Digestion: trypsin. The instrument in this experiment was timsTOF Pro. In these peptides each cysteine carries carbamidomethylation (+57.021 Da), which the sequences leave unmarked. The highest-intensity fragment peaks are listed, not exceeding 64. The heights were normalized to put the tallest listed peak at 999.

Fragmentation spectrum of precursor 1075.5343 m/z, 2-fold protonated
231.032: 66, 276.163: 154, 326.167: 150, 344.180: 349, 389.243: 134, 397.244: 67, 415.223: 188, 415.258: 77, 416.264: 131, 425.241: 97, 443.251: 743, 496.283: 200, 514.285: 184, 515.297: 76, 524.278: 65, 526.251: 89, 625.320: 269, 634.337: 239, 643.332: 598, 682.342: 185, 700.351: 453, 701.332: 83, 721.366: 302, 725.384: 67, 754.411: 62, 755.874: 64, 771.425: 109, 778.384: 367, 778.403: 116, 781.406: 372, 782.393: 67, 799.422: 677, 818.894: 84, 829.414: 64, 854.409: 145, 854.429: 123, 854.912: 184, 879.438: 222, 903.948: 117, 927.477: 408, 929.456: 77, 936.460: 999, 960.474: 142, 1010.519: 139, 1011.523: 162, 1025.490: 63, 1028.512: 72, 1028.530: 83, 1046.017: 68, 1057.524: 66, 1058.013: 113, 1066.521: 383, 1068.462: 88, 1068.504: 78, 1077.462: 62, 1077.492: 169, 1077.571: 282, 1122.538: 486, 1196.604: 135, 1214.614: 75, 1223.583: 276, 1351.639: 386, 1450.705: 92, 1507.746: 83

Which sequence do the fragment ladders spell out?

The precursor has m/z 1075.5343 and charge 2+, which gives a neutral mass of 2149.054 Da.

The y-ion series, read from the C-terminus, with a start of 19.018 (water plus a proton):
y2 276.163: +257.145 = a gap (could be E + K, or R + T, in either order)
y3 389.243: +113.080 = L/I
y5 634.337: +245.094 = a gap (could be M + N, in either order)
y6 721.366: +87.029 = S
y7 778.384: +57.018 = G
y8 879.438: +101.054 = T
y9 936.460: +57.022 = G
y10 1122.538: +186.078 = W
y11 1223.583: +101.045 = T
y12 1351.639: +128.056 = Q
y13 1450.705: +99.066 = V
y14 1507.746: +57.041 = G
From the final y ion to the whole peptide (MH+): 642.32 = a stretch of undetermined residues

The b ions, taken from the N-terminus, build up from a proton (1.007):
b ion 344.180: +343.173 = a stretch of undetermined residues
b ion 443.251: +99.071 = V
b ion 514.285: +71.034 = A
b ion 643.332: +129.047 = E
b ion 700.351: +57.019 = G
b ion 799.422: +99.071 = V
b ion 927.477: +128.055 = Q
b ion 1028.530: +101.053 = T
b ion 1214.614: +186.084 = W

Combined: {343.173}VAEGVQTWGTGS{245.094}L{257.145}. These steps give only the mass of each gap. Mass does not tell L from I, so L stands for either.

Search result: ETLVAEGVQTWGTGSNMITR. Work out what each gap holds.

343.173 Da is ETL, whose residues add up to 343.174.
245.094 Da is NM, whose residues add up to 245.083.
257.145 Da is TR, whose residues add up to 257.149.
The whole peptide comes to 2149.047 Da, against 2149.054 measured.

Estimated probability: 0.99
Explained peaks:
m/z 276.163: y2
m/z 326.167: b3-H2O
m/z 344.180: b3
m/z 389.243: y3
m/z 415.258: a4
m/z 425.241: b4-H2O
m/z 443.251: b4
m/z 496.283: b5-H2O
m/z 514.285: b5
m/z 625.320: b6-H2O
m/z 634.337: y5
m/z 643.332: b6
m/z 682.342: b7-H2O
m/z 700.351: b7
m/z 721.366: y6
m/z 771.425: a8
m/z 778.384: y7
m/z 781.406: b8-H2O
m/z 799.422: b8
m/z 818.894: y15²⁺
m/z 854.409: y16²⁺
m/z 854.912: y16²⁺ isotope
m/z 879.438: y8
m/z 903.948: y17²⁺
m/z 927.477: b9
m/z 936.460: y9
m/z 960.474: y18²⁺
m/z 1010.519: b10-H2O
m/z 1011.523: b10-H2O isotope
m/z 1028.530: b10
m/z 1066.521: precursor-H2O²⁺
m/z 1122.538: y10
m/z 1196.604: b11-H2O
m/z 1214.614: b11
m/z 1223.583: y11
m/z 1351.639: y12
m/z 1450.705: y13
m/z 1507.746: y14